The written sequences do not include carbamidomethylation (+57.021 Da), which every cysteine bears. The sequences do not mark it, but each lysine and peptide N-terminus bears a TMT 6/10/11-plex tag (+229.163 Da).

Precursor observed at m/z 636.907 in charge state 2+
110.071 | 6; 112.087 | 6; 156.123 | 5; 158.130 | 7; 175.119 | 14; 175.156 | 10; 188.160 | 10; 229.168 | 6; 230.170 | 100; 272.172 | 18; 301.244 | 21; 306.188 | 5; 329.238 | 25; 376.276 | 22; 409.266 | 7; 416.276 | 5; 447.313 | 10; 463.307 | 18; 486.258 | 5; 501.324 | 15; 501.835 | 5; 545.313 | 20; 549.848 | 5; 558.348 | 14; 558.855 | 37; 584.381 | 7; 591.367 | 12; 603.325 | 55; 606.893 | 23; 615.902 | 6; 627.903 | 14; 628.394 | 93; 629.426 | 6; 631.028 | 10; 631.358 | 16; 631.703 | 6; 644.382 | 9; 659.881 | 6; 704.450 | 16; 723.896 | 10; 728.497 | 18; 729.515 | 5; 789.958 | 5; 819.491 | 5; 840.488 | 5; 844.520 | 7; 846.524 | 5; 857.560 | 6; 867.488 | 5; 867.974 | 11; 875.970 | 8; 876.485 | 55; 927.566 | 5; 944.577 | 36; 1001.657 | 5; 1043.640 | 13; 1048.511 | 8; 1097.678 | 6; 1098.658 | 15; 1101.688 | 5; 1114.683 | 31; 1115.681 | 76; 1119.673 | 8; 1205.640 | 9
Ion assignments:
- 112.087: immonium R-NH3
- 175.119: y1
- 230.170: whole tag
- 272.172: y2
- 301.244: a1
- 329.238: b1
- 416.276: b2
- 501.324: b5++
- 545.313: b3
- 549.848: b6++
- 627.903: precursor-H2O++
- 628.394: precursor-NH3++
- 629.426: y3
- 644.382: b4
- 728.497: y4
- 944.577: y6
ID: VSEVKPR (confident, 98%)
Matched intensity: 39%
Source protein: DNA replication licensing factor MCM7 (Mcm7, Q61881)
Protein positions: 170-176

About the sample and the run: The sample derives from Mus musculus. Experimental condition: material: bone marrow myeloid progenitor cells (Lineage- Sca1- Kit+); genotypes mixed: control (Elp3 floxed) and Elp3-deficient (Elp3 floxed vav-iCre), 3 each. Proteins were subjected to digestion with trypsin. The mass spectrometer used for acquisition was Q Exactive.